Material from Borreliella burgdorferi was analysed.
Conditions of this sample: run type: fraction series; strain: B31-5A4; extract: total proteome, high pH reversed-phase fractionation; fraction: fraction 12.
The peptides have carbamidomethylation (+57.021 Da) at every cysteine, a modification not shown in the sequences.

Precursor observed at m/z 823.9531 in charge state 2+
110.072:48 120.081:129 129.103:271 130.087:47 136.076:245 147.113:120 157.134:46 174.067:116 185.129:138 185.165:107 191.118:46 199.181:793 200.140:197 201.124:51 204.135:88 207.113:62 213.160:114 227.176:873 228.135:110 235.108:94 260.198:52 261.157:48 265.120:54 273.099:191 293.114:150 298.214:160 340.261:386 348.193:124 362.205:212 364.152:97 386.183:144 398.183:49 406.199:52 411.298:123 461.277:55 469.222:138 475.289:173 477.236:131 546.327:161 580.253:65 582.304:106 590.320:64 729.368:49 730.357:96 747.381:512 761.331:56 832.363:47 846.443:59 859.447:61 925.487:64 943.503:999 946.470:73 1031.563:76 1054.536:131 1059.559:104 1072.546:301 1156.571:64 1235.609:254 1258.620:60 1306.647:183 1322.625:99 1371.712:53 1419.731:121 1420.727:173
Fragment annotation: y1 +K (147.113), y2 +G (204.135), y4 +GT (362.205), y5 +I (475.289), y6 +A (546.327), b2 +II (227.176), b3 +L (340.261), b4 +A (411.298), y1-H2O (129.103), y1-NH3 (130.087), a2 (199.181), internal ILA (298.214), internal LAY (348.193), internal AYE (364.152), internal ILAY (461.277), internal LAYE (477.236), Y immonium (136.076)
Assignment: IILAYEPVW[Oxidation]AIGTGK
Est. probability: 0.90
Elemental formula: C79H123N17O21
Calculated mass: 1645.9079 Da
Mass error: -9.9 ppm
Explained intensity: 40%